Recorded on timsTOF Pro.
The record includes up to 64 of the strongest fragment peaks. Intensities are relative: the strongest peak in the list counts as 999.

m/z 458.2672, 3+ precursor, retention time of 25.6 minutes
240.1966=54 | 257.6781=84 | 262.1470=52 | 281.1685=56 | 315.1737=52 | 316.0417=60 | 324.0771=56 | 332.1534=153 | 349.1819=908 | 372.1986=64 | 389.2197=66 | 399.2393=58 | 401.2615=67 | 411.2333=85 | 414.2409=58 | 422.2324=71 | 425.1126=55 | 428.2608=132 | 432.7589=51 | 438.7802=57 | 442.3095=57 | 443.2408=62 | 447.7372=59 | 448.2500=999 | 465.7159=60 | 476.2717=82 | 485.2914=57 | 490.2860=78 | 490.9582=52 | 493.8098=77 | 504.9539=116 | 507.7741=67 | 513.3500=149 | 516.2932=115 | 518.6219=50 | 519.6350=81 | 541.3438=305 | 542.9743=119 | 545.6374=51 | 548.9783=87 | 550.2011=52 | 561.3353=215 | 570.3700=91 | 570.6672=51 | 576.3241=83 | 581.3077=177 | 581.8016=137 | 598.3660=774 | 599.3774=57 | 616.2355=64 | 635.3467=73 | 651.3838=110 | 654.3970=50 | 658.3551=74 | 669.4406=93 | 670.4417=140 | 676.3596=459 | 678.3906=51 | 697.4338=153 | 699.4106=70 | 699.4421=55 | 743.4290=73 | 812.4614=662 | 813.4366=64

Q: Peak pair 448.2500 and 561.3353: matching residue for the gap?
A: The two peaks differ by 113.0853; this matches leucine or isoleucine (L/I), residue mass 113.0841.

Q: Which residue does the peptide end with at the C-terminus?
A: Residue: arginine (R).

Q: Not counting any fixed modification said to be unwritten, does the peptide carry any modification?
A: No, there is none to report.

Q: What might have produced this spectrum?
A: ASRIIGVDLVSSR
Assignment confidence: almost certain

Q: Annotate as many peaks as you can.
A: [(262.1470, "y2"), (281.1685, "y5++"), (315.1737, "b3"), (332.1534, "y3-NH3"), (349.1819, "y3"), (411.2333, "b4-NH3"), (428.2608, "b4"), (448.2500, "y4"), (513.3500, "a5"), (541.3438, "b5"), (561.3353, "y5"), (570.3700, "a6"), (598.3660, "b6"), (651.3838, "y12++"), (658.3551, "y6-H2O"), (669.4406, "a7"), (676.3596, "y6"), (697.4338, "b7"), (812.4614, "b8")]

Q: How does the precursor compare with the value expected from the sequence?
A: Since the calculated m/z is 458.2684, the error works out to -2.6 ppm.

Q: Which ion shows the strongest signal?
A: mz=448.2500; ion=y4; description=the last 4 residues (VSSR), charge 1+

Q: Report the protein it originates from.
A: Alcohol dehydrogenase 1 (P12886, Pisum sativum), residues 220 to 232; the same sequence is also encoded elsewhere (other genes: 10).